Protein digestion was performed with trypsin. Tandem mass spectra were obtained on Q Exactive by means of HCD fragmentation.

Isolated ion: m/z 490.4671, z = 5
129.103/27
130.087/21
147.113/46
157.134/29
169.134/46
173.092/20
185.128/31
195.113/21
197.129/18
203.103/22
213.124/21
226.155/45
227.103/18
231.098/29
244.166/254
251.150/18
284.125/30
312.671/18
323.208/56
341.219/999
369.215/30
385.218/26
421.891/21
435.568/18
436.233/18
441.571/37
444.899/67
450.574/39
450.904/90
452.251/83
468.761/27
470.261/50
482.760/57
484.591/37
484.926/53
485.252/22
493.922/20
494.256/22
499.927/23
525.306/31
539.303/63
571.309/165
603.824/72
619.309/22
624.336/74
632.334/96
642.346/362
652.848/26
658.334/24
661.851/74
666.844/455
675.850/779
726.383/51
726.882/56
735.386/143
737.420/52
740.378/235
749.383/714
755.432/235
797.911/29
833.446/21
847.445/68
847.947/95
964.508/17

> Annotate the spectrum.
y1 +K 147.113
y2 +P 244.166
y3 +P 341.219
y4 +E 470.261
y5 +T 571.309
y6 +A 642.346
y7 +L 755.432
b3 +LRD 385.218
b7 964.508
b7++ 482.760
b8++ +L 539.303
b9++ +E 603.824
b10++ +G 632.334
b10+++ 421.891
b11++ +S 675.850
b11+++ 450.904
b12++ +F 749.383
b12+++ 499.927
b13++ +P 797.911
b14++ +V 847.445
y1-H2O 129.103
y1-NH3 130.087
y2-H2O 226.155
y3-H2O 323.208
y4-H2O 452.251
y6-H2O++ 312.671
y7-H2O 737.420
y7-H2O++ 369.215
b11-H2O++ 666.844
b12-H2O++ 740.378
internal LA-CO 157.134
internal PV-CO 169.134
internal AT 173.092
internal LA 185.128
internal PP 195.113
internal PV 197.129
internal TE-CO 203.103
internal EP 227.103
internal TE 231.098
internal HL 251.150
b14++ isotope 847.947

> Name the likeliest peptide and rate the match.
LRDKQWHLEGSFPVLATEPPK (99%)

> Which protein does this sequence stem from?
Beta-crystallin B1 (CRYBB1, P53674), residues 232 to 252.